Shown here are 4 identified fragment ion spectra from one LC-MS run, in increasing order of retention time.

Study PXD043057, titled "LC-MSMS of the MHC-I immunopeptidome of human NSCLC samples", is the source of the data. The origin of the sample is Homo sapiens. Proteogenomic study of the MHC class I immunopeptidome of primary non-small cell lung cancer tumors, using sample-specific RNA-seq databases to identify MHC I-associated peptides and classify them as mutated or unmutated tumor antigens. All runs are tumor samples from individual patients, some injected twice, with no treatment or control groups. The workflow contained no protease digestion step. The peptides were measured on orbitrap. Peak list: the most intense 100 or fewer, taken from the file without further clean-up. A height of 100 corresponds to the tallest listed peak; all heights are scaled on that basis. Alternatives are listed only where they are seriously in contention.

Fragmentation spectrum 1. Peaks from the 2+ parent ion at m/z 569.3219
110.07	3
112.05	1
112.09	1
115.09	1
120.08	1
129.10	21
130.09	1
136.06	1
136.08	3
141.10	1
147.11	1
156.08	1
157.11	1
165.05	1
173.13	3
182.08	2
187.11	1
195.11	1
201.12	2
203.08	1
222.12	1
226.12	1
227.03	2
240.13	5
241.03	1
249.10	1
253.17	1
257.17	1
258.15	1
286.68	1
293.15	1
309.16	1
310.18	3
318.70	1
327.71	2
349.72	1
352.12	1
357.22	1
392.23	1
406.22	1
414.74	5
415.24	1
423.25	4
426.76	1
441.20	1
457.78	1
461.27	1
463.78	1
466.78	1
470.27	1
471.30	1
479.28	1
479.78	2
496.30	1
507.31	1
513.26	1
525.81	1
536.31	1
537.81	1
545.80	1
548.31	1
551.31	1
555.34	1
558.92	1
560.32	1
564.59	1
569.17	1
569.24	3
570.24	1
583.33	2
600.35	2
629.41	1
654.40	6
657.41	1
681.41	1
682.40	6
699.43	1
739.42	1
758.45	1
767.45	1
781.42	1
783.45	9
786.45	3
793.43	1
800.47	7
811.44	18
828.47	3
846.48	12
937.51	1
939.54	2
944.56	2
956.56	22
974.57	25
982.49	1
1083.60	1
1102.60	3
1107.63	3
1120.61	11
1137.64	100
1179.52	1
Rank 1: SLRRSVEKY
Confidence: near certain
Mods: none; Elemental formula: C49H84N16O15; Precursor error: -0.8 ppm; Intensity explained: 55%; Bonds covered: 8 of 8; Organism: Homo sapiens; Precursor neutral mass: 1136.629 Da
Peaks accounted for: 112.09 -> R-NH3 immonium | 136.08 -> Y immonium | 173.13 -> a2 | 182.08 -> y1 | 201.12 -> b2 | 257.17 -> b4++ | 293.15 -> y2-NH3 | 310.18 -> y2 | 357.22 -> b3 | 406.22 -> b7-NH3++ | 414.74 -> b7++ | 415.24 -> b7++ isotope | 470.27 -> b8-NH3++ | 496.30 -> b4-NH3 | 525.81 -> y8++ | 560.32 -> parent-H2O++ | 583.33 -> b5-NH3 | 600.35 -> b5 | 681.41 -> b6-H2O | 682.40 -> b6-NH3 | 699.43 -> b6 | 781.42 -> y6 | 800.47 -> a7 | 811.44 -> b7-NH3 | 828.47 -> b7 | 939.54 -> b8-NH3 | 956.56 -> b8 | 1137.64 -> parent

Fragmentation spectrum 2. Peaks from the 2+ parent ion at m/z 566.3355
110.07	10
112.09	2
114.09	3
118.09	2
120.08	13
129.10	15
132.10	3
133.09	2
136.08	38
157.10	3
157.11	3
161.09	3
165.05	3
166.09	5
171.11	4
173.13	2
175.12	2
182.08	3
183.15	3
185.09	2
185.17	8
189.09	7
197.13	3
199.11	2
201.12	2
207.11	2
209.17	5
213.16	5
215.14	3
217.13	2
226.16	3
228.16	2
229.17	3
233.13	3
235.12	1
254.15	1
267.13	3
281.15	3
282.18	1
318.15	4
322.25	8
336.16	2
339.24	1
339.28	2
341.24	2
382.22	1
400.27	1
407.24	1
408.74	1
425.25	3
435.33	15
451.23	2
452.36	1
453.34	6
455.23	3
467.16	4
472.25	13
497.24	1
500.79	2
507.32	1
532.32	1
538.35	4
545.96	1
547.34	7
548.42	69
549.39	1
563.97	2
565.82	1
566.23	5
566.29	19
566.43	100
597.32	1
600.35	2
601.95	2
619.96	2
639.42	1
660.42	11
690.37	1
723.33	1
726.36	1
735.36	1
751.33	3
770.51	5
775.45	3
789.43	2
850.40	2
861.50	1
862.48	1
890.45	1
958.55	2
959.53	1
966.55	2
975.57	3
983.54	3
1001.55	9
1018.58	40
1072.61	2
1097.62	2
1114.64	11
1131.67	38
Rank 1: RSIDKPFRL
Confidence: very likely
Mods: none; Elemental formula: C51H86N16O13; Precursor error: +0.4 ppm; Intensity explained: 16%; Bonds covered: 5 of 8; Organism: Homo sapiens; Precursor neutral mass: 1130.656 Da
Peaks accounted for: 112.09 -> R-NH3 immonium | 114.09 -> y1-H2O | 120.08 -> F immonium | 132.10 -> y1 | 455.23 -> b4-NH3 | 472.25 -> b4 | 500.79 -> b8++ | 532.32 -> y4 | 600.35 -> b5 | 660.42 -> y5 | 775.45 -> y6 | 975.57 -> y8 | 983.54 -> b8-NH3 | 1131.67 -> parent

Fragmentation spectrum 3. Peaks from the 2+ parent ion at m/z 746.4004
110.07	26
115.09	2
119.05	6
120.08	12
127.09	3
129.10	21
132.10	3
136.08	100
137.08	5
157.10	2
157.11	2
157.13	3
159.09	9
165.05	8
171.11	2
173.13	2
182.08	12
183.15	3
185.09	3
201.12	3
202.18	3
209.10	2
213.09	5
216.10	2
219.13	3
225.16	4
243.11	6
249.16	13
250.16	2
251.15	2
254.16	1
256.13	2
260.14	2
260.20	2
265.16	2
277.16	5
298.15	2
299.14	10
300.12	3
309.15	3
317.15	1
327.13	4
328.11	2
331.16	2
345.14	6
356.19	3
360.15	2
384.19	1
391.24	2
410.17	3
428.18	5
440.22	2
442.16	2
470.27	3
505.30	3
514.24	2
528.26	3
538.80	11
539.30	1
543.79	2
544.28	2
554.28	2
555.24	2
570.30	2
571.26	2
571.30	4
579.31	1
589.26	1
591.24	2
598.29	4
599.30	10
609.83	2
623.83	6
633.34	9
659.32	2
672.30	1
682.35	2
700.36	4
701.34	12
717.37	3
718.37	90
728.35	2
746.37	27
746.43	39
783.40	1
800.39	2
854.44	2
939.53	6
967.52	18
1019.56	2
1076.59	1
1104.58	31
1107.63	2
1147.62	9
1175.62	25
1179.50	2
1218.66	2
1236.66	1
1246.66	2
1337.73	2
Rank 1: GPTEEIRALHAAIGG
Confidence: near certain
Mods: none; Elemental formula: C64H106N20O21; Precursor error: +1.4 ppm; Intensity explained: 21%; Bonds covered: 9 of 14; Organism: Homo sapiens; Precursor neutral mass: 1490.786 Da
Peaks accounted for: 110.07 -> H immonium | 127.09 -> a2 | 256.13 -> b3 | 543.79 -> b10-H2O++ | 544.28 -> b10-NH3++ | 579.31 -> b11-H2O++ | 609.83 -> y12-H2O++ | 623.83 -> b12++ | 783.40 -> b7 | 854.44 -> b8 | 939.53 -> a9 | 967.52 -> b9 | 1076.59 -> a10 | 1104.58 -> b10 | 1107.63 -> y11 | 1147.62 -> a11 | 1175.62 -> b11 | 1218.66 -> y12-H2O | 1236.66 -> y12 | 1246.66 -> b12 | 1337.73 -> y13

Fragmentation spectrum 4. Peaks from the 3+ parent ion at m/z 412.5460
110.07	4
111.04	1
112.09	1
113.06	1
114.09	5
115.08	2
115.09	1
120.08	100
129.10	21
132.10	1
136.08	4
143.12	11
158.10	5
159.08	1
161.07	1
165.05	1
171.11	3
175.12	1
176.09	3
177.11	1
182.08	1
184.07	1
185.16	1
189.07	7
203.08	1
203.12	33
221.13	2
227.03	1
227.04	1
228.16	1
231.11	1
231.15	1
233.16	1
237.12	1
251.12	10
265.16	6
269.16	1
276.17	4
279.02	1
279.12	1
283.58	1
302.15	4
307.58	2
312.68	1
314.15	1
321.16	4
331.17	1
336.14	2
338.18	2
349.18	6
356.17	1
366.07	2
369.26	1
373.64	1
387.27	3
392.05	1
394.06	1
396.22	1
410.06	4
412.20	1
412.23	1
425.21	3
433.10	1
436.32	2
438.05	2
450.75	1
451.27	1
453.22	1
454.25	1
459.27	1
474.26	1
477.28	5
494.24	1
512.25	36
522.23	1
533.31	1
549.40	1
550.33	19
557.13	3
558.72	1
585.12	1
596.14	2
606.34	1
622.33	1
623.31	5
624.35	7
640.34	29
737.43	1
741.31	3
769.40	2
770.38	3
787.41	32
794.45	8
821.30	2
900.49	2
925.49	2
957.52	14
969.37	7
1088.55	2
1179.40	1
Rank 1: FMGLFKSSRY
Confidence: near certain
Mods: none; Elemental formula: C58H86N14O14S; Precursor error: -0.6 ppm; Intensity explained: 59%; Bonds covered: 9 of 9; Organism: Homo sapiens; Precursor neutral mass: 1234.616 Da
Peaks accounted for: 112.09 -> R-NH3 immonium | 120.08 -> F immonium | 136.08 -> Y immonium | 143.12 -> internal-GL-CO | 161.07 -> internal-MG-CO | 171.11 -> internal-GL | 182.08 -> y1 | 189.07 -> internal-MG | 251.12 -> a2 | 276.17 -> internal-FK | 279.12 -> b2 | 302.15 -> internal-MGL | 321.16 -> y2-NH3 | 331.17 -> internal-SSR | 336.14 -> b3 | 338.18 -> y2 | 425.21 -> y3 | 450.75 -> y7++ | 459.27 -> internal-KSSR | 494.24 -> y4-H2O | 512.25 -> y4 | 622.33 -> y5-H2O | 623.31 -> y5-NH3 | 640.34 -> y5 | 769.40 -> y6-H2O | 770.38 -> y6-NH3 | 787.41 -> y6 | 900.49 -> y7 | 957.52 -> y8 | 1088.55 -> y9